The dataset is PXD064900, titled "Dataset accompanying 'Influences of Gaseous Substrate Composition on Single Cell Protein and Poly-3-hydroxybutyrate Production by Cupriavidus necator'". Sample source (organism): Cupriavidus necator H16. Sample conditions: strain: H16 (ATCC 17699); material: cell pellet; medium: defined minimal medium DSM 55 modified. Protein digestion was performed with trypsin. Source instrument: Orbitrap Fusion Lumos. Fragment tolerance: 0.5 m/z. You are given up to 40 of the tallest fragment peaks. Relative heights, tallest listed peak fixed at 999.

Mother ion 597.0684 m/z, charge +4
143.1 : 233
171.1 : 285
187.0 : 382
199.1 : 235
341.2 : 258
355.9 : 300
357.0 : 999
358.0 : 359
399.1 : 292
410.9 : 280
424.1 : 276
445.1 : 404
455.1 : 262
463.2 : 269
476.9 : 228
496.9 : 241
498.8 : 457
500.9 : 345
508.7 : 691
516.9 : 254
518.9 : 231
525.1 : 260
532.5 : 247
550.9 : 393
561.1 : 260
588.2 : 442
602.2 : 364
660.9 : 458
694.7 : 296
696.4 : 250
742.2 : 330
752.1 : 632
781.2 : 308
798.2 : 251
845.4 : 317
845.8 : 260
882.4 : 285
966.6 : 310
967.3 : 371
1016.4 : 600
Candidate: IKLELVGEDDAADPKTGTSVAQK [very likely, 90%]
Molecular formula: C102H173N27O38; Mass error: +0.4 ppm; Explained intensity: 27%; Observed mass: 2384.244 Da; Order not fixed by the main ion series: I1-V6, G7-E8, D10-A11, A12-D13, P14-K15, T16-S19, V20-K23
Identified fragments: 445.1 -> y4, 1016.4 -> y10, 508.7 -> y10^2+, 602.2 -> y12^2+, 694.7 -> y14^2+, 845.4 -> y17^2+, 696.4 -> b6, 882.4 -> b8, 798.2 -> b15^2+, 532.5 -> b15^3+ or y5